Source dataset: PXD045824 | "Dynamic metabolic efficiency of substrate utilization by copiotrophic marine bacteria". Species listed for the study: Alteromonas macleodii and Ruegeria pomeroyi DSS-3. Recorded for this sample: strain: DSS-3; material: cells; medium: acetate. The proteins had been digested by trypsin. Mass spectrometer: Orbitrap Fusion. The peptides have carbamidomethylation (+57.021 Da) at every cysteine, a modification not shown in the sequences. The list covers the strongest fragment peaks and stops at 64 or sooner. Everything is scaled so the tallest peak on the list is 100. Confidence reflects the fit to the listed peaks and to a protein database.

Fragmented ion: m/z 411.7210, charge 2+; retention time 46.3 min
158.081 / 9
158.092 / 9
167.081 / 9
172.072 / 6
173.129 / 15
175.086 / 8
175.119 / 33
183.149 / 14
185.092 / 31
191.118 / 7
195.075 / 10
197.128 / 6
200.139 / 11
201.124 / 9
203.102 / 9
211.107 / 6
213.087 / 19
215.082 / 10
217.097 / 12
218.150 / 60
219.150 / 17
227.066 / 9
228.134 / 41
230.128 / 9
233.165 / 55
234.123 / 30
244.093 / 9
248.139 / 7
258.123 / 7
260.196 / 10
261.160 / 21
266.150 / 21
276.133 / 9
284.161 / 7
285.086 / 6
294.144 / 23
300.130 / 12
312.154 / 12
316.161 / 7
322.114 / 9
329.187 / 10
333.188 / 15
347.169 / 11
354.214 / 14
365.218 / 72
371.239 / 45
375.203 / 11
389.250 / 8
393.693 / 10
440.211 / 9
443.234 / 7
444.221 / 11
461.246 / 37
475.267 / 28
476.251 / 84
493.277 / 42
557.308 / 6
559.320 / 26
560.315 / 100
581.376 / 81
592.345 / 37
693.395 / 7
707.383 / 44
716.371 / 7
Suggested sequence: ETVQFAK
Certainty: very strong
Calculated mass: 821.4283 Da; Precursor mass error: -1.1 ppm; Intensity explained: 32%; Taxon: Ruegeria pomeroyi; Stretches of unproven order: A6-K7
Ion assignments: 476.251 = y4-NH3, 365.218 = y3, 218.150 = y2, 493.277 = y4, 592.345 = y5, 475.267 = y4-H2O, 213.087 = b2-H2O, 312.154 = b3-H2O, 200.139 = y2-H2O, 347.169 = int. QFA, 375.203 = int. VQF, 203.102 = a2, 201.124 = y2-NH3, 440.211 = b4-H2O, 693.395 = y6